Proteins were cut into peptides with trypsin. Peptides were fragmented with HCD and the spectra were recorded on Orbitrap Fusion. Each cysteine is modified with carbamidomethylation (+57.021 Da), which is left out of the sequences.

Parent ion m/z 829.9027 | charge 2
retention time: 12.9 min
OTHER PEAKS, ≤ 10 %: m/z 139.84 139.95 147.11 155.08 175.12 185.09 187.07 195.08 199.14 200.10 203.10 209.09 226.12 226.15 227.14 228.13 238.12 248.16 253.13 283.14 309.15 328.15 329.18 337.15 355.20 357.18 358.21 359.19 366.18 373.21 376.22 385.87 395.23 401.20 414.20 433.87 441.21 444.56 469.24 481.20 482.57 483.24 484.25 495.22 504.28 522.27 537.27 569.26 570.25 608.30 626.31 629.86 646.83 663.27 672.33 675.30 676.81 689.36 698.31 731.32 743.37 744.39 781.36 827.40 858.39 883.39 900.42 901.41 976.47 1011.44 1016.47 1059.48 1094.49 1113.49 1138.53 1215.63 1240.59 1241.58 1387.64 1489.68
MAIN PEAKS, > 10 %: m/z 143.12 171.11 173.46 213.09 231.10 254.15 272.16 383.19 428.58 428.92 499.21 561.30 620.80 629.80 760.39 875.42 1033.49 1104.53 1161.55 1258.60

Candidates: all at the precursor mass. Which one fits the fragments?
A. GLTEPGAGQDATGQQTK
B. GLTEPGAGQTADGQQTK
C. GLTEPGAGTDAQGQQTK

GLTEPGAGTDAQGQQTK, choice C.

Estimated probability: 99%
Peak identities:
147.11 → y1 +K
248.16 → y2 +T
376.22 → y3 +Q
504.28 → y4 +Q
561.30 → y5 +G
689.36 → y6 +Q
760.39 → y7 +A
875.42 → y8 +D
976.47 → y9 +T
1033.49 → y10 +G
1104.53 → y11 +A
1161.55 → y12 +G
1258.60 → y13 +P
629.80 → y13 2+
1387.64 → y14 +E
171.11 → b2 +GL
272.16 → b3 +T
401.20 → b4 +E
626.31 → b7 +PGA
358.21 → y3-H2O
359.19 → y3-NH3
672.33 → y6-NH3
743.37 → y7-NH3
858.39 → y8-NH3
1016.47 → y10-NH3
1240.59 → y13-H2O
1241.58 → y13-NH3
620.80 → y13-H2O 2+
254.15 → b3-H2O
383.19 → b4-H2O
537.27 → b6-H2O
608.30 → b7-H2O
143.12 → a2
373.21 → a4
155.08 → int PG
187.07 → int DA
200.10 → int AQ
203.10 → int TE-CO
213.09 → int TE-H2O
226.12 → int PGA
231.10 → int TE
283.14 → int PGAG
328.15 → int TEP
499.21 → int PGAGTD